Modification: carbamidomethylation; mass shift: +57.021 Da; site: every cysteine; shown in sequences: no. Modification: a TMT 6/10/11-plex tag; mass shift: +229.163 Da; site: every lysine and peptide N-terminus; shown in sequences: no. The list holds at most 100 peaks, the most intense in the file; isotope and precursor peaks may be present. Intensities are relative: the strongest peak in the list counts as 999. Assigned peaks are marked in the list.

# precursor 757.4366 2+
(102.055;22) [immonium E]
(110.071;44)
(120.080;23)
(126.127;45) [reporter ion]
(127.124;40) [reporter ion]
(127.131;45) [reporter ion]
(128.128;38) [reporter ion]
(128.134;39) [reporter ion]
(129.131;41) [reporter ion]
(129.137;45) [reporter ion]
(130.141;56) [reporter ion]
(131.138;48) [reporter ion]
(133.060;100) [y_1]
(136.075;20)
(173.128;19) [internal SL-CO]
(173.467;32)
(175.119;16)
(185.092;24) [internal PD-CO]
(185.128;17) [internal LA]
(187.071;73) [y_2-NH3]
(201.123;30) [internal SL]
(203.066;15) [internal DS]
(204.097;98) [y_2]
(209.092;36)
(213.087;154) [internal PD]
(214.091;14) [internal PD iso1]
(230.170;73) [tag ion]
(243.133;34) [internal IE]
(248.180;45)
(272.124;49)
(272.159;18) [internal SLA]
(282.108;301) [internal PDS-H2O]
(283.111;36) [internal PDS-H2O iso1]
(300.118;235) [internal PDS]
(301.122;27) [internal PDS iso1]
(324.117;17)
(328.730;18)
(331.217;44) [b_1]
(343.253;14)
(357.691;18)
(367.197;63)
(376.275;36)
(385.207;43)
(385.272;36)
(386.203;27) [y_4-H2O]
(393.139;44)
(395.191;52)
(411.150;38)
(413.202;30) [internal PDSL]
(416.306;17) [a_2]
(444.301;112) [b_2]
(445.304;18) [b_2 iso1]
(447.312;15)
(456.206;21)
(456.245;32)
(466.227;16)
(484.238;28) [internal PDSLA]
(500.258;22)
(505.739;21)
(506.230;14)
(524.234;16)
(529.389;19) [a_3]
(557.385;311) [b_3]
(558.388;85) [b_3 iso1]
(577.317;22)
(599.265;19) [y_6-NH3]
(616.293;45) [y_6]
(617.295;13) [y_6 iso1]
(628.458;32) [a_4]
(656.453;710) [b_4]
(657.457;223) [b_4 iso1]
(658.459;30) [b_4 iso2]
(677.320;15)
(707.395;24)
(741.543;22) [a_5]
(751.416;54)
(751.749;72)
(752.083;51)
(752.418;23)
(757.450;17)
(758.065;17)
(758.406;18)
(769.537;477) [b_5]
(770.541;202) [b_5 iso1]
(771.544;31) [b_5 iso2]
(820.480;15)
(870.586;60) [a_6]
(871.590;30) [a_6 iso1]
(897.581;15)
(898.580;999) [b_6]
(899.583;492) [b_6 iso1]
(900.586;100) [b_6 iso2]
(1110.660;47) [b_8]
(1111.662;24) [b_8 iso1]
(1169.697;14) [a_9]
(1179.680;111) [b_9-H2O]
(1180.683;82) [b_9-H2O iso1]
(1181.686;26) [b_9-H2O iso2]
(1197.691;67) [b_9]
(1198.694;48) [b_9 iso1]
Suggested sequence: TILVIEPDSLAN
ID confidence: high, 99%
Calculated mass: 1512.8602 Da; Mass error: -1.0 ppm; Matched intensity: 85%; Bonds covered: 10 of 11; Source protein: Glucanase (CTHT_0050750, G0SD43); Taxon: Chaetomium thermophilum; Measured neutral mass: 1512.859 Da; Residues whose order the peaks leave open: P7-D8

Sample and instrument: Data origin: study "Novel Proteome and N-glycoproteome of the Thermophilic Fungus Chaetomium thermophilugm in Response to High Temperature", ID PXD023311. The sample comes from Thermochaetoides thermophila. Conditions of this sample: strain: CGMCC 3.17990; material: mycelium; medium: CCM medium; time: 3 days growth; temperature: 30, 50 and 55 °C mixed in one TMT set; fraction: 14. The peptides come from proteins digested with trypsin. Instrument = Q Exactive Plus; fragmentation = HCD.